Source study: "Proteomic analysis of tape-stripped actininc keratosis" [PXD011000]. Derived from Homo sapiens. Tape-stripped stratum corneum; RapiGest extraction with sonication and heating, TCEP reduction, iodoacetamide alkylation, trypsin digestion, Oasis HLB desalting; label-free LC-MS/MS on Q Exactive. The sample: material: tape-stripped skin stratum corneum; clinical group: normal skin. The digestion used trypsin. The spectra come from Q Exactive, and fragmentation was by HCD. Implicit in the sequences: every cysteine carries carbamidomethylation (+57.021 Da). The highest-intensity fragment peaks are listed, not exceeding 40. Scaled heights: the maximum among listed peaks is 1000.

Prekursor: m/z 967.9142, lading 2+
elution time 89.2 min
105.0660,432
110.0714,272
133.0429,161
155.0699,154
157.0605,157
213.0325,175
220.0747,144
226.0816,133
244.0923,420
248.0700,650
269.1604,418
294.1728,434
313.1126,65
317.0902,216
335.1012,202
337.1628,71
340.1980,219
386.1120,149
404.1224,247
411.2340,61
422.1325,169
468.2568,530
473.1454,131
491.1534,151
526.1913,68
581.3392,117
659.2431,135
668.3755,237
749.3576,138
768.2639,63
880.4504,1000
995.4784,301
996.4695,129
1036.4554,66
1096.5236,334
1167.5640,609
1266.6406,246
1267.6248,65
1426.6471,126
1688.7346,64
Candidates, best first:
1. SCSSSCVATDPDSIGAAHL | 0.99
Calculated monoisotopic mass: 1933.8146 Da; Intensity explained: 69%; Backbone bonds with an ion: 15 of 18; Neutral mass: 1933.814 Da
Fragment assignments: {"immonium H": 110.07, "immonium C(cam)": 133.04, "a2": 220.07, "b2": 248.07, "y2": 269.16, "b3-18": 317.09, "b3": 335.10, "int. GAAH": 337.16, "y3": 340.20, "b4-18": 404.12, "y4": 411.23, "b4": 422.13, "y5": 468.26, "b5-18": 491.15, "y6": 581.34, "y7": 668.38, "b7": 768.26, "y9": 880.45, "y10": 995.48, "y11": 1096.52, "y12": 1167.56, "y13": 1266.64, "y14": 1426.65}